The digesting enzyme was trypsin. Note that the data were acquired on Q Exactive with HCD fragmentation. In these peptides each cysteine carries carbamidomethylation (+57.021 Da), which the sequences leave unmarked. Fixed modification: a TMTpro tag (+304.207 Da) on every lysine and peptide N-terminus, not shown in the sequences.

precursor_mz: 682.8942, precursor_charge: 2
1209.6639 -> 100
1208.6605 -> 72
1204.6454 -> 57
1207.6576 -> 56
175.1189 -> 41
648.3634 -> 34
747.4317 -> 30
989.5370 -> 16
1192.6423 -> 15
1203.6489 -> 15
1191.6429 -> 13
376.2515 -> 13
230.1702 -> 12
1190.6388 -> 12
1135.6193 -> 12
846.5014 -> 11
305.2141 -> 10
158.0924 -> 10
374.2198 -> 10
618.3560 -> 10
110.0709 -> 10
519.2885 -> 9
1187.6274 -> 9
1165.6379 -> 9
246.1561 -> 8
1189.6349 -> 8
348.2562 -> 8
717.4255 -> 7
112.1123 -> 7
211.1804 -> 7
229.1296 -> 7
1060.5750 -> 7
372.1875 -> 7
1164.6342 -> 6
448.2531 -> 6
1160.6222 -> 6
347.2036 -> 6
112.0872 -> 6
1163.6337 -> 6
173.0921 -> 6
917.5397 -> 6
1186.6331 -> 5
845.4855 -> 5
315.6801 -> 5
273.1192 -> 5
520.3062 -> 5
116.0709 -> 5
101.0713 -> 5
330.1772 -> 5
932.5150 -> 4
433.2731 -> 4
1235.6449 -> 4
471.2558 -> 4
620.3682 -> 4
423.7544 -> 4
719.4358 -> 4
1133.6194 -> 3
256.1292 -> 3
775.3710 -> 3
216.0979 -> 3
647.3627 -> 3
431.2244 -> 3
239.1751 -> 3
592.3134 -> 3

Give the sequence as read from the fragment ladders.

The neutral mass is 1363.774 Da for the 2+ precursor at m/z 682.8942.

The y series is read from the C-terminus and starts from water plus a proton (19.018):
y1 175.1189: +156.1011 = R
y2 246.1561: +71.0372 = A
y3 347.2036: +101.0475 = T
y4 448.2531: +101.0495 = T
y5 519.2885: +71.0354 = A
y6 618.3560: +99.0675 = V
y7 717.4255: +99.0695 = V
y8 845.4855: +128.0600 = Q
y9 932.5150: +87.0295 = S
y10 989.5370: +57.0220 = G
Subtract the last y ion from the whole peptide (MH+): 375.24 = A with the terminal +304.21

b ladder, starting at 1.007 for a proton, read from the N-terminus:
b1 376.2515: +375.2442 = A with the terminal +304.21
b2 433.2731: +57.0216 = G
b3 520.3062: +87.0331 = S
b4 648.3634: +128.0572 = Q
b5 747.4317: +99.0683 = V
b6 846.5014: +99.0697 = V
b7 917.5397: +71.0383 = A

The peptide that matches is AGSQVVATTAR, with a calculated mass of 1363.774 Da.

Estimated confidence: almost certain
Annotated peaks: [(175.12, "y(1)"), (246.16, "y(2)"), (347.20, "y(3)"), (448.25, "y(4)"), (519.29, "y(5)"), (618.36, "y(6)"), (717.43, "y(7)"), (845.49, "y(8)"), (932.52, "y(9)"), (989.54, "y(10)"), (376.25, "b(1)"), (433.27, "b(2)"), (520.31, "b(3)"), (648.36, "b(4)"), (747.43, "b(5)"), (846.50, "b(6)"), (917.54, "b(7)"), (158.09, "y(1)-NH3"), (229.13, "y(2)-NH3"), (330.18, "y(3)-NH3"), (431.22, "y(4)-NH3"), (348.26, "a(1)"), (620.37, "a(4)"), (719.44, "a(5)"), (273.12, "int GSQ"), (372.19, "int GSQV"), (101.07, "imm. Q"), (112.09, "imm. R-NH3"), (305.21, "whole tag")]